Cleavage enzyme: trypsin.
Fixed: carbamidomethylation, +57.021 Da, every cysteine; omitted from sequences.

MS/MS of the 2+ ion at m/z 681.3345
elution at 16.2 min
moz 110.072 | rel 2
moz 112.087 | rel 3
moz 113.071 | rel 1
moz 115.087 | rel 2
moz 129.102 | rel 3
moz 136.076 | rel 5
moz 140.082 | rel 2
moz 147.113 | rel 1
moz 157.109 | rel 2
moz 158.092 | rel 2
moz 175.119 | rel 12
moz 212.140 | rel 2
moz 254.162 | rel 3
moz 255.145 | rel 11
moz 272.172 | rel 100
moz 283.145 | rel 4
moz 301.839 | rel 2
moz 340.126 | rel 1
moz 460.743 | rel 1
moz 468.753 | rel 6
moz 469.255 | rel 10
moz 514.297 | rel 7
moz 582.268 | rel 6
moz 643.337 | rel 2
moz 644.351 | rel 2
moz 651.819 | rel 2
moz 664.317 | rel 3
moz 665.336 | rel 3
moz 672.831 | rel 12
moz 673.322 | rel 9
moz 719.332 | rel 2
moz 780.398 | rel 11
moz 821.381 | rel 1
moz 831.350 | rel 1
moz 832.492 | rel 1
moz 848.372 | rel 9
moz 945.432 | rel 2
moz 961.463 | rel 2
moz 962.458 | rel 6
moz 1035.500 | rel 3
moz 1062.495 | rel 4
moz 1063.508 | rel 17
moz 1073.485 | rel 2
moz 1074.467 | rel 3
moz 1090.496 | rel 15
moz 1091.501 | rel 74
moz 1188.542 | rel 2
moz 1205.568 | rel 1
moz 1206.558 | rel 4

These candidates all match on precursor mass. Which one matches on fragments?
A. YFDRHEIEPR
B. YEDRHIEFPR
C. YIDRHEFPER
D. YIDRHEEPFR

The peptide is YFDRHEIEPR (A).

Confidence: 99%
Fragment matches:
- 175.119: y1 +R
- 272.172: y2 +P
- 514.297: y4 +IE
- 643.337: y5 +E
- 780.398: y6 +H
- 468.753: y7^2 +R
- 582.268: b4
- 719.332: b5 +H
- 848.372: b6 +E
- 961.463: b7 +I
- 1090.496: b8 +E
- 157.109: y1-H2O
- 158.092: y1-NH3
- 254.162: y2-H2O
- 255.145: y2-NH3
- 831.350: b6-NH3
- 1073.485: b8-NH3
- 283.145: a2
- 1062.495: a8
- 672.831: p-NH3^2
- 110.072: imm. H
- 112.087: imm. R-NH3
- 136.076: imm. Y